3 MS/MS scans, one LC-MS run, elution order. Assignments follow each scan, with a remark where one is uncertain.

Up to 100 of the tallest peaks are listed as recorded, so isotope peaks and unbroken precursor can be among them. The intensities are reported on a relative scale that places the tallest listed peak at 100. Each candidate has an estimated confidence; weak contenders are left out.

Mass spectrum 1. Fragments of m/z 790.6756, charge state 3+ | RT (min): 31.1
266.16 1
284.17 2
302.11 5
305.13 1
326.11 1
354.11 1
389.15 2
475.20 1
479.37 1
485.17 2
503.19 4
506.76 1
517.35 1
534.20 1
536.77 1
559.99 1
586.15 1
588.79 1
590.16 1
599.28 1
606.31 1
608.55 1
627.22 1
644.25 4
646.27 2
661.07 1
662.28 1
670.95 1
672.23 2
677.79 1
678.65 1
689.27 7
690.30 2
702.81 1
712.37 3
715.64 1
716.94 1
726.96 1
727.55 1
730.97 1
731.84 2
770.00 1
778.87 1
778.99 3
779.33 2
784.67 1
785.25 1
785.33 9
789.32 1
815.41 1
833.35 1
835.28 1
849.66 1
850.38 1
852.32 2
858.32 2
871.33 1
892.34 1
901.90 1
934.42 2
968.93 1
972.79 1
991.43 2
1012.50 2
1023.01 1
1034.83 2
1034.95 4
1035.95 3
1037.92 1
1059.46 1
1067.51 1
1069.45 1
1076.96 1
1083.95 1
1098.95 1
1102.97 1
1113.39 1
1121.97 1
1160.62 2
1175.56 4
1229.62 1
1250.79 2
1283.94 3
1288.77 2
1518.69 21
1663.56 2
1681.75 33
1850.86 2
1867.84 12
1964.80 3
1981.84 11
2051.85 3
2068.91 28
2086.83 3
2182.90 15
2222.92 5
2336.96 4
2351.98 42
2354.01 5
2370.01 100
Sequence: WDSNWYGGNDYGDKLAEDHK
Certainty: highly likely
Close rivals: none
Molecular formula: C105H140N28O36 | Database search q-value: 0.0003 | Measured neutral mass: 2369.005 Da
Fragment annotation: 2370.01 p, 1681.75 y15, 2068.91 y18, 1518.69 y14, 1867.84 y16, 1981.84 y17, 689.27 b5, 302.11 b2, 1175.56 y10, 1034.95 y18²⁺, 503.19 b4, 2086.83 b18, 2051.85 y18-NH3, 712.37 y6, 485.17 b4-H2O, 284.17 y2, 934.42 y16²⁺, 991.43 y17²⁺, 389.15 b3, 852.32 b6, 690.30 y18³⁺, 672.23 b5-NH3, 1012.50 y9, 892.34 b7-NH3, 1083.95 y19-NH3²⁺, 475.20 a4, 784.67 p-H2O³⁺, 266.16 y2-H2O, 599.28 y5, 506.76 y9²⁺

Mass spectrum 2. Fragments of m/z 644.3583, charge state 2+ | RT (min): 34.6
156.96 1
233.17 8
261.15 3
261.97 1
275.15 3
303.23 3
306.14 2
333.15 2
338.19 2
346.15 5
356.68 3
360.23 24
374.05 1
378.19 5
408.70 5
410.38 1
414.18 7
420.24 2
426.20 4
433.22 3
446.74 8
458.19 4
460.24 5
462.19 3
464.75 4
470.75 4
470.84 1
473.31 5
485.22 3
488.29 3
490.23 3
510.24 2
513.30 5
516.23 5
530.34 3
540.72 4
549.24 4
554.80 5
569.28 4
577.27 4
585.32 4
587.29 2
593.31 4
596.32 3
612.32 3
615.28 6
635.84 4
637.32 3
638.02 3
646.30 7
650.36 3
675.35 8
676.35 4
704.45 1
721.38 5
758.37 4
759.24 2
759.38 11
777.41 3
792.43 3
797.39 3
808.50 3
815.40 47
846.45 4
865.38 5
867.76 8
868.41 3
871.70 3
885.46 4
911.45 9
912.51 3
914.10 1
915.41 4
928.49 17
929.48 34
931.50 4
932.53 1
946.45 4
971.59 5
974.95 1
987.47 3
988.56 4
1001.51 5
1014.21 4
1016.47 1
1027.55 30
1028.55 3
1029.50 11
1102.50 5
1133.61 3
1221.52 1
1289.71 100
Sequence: FLVIGT[Dehydrated]NTPSTR
Certainty: less likely
Close rivals: none
Measured neutral mass: 1286.702 Da
Fragment annotation: 815.40 y8, 1027.55 y10, 360.23 b3, 928.49 y9, 911.45 y9-NH3, 675.35 y6, 473.31 b4, 758.37 y7, 464.75 y9²⁺, 635.84 p-NH3²⁺, 1028.55 y10 13C, 530.34 b5, 797.39 y8-H2O

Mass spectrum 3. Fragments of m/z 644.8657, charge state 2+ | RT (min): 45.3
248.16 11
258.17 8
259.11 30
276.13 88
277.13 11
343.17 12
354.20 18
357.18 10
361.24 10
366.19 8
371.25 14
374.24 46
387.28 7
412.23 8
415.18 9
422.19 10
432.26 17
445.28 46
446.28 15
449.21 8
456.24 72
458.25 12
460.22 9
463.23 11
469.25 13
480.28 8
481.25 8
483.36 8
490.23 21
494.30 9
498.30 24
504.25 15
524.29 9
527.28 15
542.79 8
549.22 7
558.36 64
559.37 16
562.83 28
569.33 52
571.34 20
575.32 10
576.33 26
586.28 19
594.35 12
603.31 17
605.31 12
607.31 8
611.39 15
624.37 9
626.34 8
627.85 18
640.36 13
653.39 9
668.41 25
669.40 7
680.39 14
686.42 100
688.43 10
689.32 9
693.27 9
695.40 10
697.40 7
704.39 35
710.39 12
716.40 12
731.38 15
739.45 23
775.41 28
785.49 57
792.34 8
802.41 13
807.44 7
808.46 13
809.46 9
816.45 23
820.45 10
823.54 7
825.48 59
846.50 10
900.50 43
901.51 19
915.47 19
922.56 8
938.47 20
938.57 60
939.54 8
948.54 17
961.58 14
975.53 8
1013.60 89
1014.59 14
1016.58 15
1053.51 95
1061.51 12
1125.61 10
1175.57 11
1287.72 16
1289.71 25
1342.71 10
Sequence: FQLDVQIAK[Carbamidomethyl]IG
Certainty: more likely than not
Close rivals: none
Measured neutral mass: 1287.717 Da
Fragment annotation: 686.42 y6, 1013.60 y9, 276.13 b2, 456.24 int QLDV, 558.36 y5, 785.49 y7, 445.28 y4, 374.24 y3, 900.50 y8, 259.11 b2-NH3, 562.83 y10-NH3²⁺, 498.30 y9-H2O²⁺, 571.34 y10²⁺, 915.47 b8, 901.51 y8 13C, 586.28 b5-NH3, 603.31 b5, 559.37 y5 13C, 446.28 y4 13C, 731.38 b6, 504.25 b4, 1014.59 y9 13C, 277.13 b2 13C, 575.32 a5, 357.18 int QLD, 669.40 y6-NH3

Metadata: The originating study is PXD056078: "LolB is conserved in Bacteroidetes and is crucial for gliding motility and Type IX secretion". This sample is of Flavobacterium johnsoniae origin. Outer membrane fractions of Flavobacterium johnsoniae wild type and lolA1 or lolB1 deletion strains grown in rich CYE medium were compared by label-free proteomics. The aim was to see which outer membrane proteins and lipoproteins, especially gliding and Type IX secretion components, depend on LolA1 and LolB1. Membranes pelleted by ultracentrifugation, inner membrane solubilized with N-lauroylsarcosine; FASP trypsin digestion; nanoElute2 60 min gradient, C18 25 cm column; timsTOF Pro PASEF; PEAKS label-free quantification. Digested with trypsin. The data come from timsTOF Pro.